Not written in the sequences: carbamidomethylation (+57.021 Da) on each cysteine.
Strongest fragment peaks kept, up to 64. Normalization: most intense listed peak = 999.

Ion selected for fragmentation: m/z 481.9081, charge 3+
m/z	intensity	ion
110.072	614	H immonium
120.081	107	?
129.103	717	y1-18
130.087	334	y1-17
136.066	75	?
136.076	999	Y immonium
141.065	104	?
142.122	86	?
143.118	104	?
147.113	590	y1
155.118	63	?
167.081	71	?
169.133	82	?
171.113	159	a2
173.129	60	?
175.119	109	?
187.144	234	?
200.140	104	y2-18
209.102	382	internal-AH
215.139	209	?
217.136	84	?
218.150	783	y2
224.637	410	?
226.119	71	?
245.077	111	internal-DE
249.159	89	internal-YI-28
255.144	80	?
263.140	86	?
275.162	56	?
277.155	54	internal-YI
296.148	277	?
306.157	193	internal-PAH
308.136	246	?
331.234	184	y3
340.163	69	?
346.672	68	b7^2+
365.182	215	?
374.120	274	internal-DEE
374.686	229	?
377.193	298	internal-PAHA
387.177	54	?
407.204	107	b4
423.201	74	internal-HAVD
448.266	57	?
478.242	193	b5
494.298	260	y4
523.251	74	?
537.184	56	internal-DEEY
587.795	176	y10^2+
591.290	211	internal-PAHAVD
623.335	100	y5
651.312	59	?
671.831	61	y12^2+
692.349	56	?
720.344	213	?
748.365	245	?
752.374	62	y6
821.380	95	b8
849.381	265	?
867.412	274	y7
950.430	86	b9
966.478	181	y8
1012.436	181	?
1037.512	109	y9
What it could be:
1. TPAHAVDEEYIAK | confident, 99%
PTMs: none
Chemical formula: C64H98N16O22
Mass error: -1.2 ppm
Share of listed intensity explained: 65%
Backbone bonds with an ion: 11 of 12
Source protein: Polyphenol oxidase B, chloroplastic (Q08304)
Taxon: Solanum lycopersicum
Measured neutral mass: 1442.702 Da
Residues the ladder does not order: P2-A3

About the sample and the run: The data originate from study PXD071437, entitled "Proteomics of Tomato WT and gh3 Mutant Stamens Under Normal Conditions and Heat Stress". The sample under study is from Solanum lycopersicum. Recorded for this sample: strain: Micro-Tom; material: stamens from 10 mm floral buds. Protein cleavage by trypsin. Mass spectrometer: Q Exactive.